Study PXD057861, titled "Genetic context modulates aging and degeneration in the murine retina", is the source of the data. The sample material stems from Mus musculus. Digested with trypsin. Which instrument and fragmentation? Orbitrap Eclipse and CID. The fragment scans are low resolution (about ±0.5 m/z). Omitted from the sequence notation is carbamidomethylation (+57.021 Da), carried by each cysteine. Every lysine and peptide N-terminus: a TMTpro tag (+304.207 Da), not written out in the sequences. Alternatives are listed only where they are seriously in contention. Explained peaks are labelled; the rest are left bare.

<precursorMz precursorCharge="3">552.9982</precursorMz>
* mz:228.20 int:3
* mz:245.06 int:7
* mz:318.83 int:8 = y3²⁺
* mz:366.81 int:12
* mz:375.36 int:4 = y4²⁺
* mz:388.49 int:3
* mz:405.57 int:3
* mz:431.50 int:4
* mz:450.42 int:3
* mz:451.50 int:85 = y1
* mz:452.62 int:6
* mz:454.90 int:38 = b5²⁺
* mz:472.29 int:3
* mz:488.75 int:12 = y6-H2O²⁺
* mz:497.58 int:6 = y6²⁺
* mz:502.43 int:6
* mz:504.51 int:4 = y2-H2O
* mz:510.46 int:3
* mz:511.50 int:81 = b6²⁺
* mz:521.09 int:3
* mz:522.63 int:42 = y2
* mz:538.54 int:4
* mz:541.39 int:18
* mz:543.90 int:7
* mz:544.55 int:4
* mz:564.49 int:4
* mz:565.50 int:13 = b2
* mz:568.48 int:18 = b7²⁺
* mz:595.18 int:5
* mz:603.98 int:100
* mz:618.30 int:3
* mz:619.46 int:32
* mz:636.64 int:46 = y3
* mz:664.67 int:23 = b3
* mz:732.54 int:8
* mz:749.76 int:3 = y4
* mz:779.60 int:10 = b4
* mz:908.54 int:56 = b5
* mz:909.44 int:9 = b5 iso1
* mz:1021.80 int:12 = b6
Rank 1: FIVDELNAK [99%]
Formula: C64[13C]14H127N13[15N]4O21
Theoretical neutral mass: 1655.9744 Da
Error: -1.0 ppm
Explained intensity: 66%
Cleavages seen: 7 of 8
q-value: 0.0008
Protein: Beta-soluble NSF attachment protein (Napb, P28663)
Organism: Mus musculus
Residues the ladder does not order: F1-I2